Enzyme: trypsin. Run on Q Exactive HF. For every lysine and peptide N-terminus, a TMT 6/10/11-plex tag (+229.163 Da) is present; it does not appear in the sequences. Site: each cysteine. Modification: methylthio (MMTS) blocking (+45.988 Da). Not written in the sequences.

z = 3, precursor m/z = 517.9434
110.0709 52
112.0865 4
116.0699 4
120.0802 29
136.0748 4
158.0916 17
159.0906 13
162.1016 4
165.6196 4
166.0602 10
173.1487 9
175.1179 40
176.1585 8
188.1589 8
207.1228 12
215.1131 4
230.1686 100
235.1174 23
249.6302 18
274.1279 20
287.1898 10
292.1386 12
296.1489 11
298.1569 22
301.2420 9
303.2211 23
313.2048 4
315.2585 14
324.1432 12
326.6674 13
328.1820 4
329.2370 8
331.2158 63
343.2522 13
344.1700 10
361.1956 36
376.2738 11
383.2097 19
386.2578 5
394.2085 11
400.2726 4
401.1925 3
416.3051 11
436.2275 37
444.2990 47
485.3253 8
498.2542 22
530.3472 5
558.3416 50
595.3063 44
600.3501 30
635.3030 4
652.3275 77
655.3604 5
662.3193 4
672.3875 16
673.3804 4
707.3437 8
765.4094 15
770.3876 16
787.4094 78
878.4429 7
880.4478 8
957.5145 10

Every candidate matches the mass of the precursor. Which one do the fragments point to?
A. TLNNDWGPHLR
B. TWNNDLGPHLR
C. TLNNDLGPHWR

Choose C, TLNNDLGPHWR.

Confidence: confident
Annotation: 175.1179 -> y1, 361.1956 -> y2, 498.2542 -> y3, 249.6302 -> y3²⁺, 595.3063 -> y4, 298.1569 -> y4²⁺, 652.3275 -> y5, 326.6674 -> y5²⁺, 765.4094 -> y6, 383.2097 -> y6²⁺, 331.2158 -> b1, 444.2990 -> b2, 558.3416 -> b3, 672.3875 -> b4, 787.4094 -> b5, 957.5145 -> b7, 158.0916 -> y1-NH3, 344.1700 -> y2-NH3, 635.3030 -> y5-NH3, 655.3604 -> b4-NH3, 770.3876 -> b5-NH3, 303.2211 -> a1, 416.3051 -> a2, 530.3472 -> a3, 207.1228 -> int PH-CO, 235.1174 -> int PH, 292.1386 -> int GPH, 296.1489 -> int HW-CO, 324.1432 -> int HW, 110.0709 -> imm. H, 112.0865 -> imm. R-NH3, 159.0906 -> imm. W, 230.1686 -> tag ion